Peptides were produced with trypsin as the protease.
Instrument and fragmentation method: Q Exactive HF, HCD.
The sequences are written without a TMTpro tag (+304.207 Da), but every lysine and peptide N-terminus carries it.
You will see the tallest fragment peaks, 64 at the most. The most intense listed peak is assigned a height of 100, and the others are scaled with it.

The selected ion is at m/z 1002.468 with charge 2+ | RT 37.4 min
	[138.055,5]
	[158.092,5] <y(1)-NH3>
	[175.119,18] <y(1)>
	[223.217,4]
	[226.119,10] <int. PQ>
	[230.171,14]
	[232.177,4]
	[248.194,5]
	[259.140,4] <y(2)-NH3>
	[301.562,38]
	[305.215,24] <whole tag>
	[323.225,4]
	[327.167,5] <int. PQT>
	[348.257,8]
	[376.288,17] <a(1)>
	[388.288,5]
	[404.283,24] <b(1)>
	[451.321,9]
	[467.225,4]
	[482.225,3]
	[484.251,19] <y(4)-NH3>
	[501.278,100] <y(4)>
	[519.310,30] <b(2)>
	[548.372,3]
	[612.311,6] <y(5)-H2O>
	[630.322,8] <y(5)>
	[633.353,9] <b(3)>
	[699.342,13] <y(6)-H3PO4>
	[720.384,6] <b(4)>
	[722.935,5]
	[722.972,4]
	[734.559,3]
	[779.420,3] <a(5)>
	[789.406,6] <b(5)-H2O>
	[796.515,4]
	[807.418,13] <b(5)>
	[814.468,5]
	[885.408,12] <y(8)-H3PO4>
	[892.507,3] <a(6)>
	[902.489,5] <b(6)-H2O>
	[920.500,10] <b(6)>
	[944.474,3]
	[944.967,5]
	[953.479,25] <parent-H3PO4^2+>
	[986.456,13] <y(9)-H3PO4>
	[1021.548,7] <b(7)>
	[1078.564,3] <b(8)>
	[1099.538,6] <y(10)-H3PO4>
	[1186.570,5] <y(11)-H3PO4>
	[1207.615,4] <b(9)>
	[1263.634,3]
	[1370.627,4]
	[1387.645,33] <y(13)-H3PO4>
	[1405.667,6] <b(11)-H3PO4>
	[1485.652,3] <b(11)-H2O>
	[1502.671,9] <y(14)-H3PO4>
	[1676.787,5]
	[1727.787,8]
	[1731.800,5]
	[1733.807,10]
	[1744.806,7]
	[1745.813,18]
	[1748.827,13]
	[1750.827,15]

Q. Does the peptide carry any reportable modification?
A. Yes. Present: phosphorylation on S10.

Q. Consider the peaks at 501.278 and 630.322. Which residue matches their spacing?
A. The interval measures 129.044 and matches glutamate (E), residue mass 129.043.

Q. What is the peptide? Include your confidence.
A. VDNSSLTGES[+79.9663]EPQTR
Chance of being right: 99%

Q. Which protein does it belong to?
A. Sodium/potassium-transporting ATPase subunit alpha-1 (Atp1a1, Q8VDN2), residues 213 to 227; the same sequence is also encoded elsewhere (other genes: 3).

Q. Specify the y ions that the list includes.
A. y1, y4 and y5.

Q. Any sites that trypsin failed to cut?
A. There are none.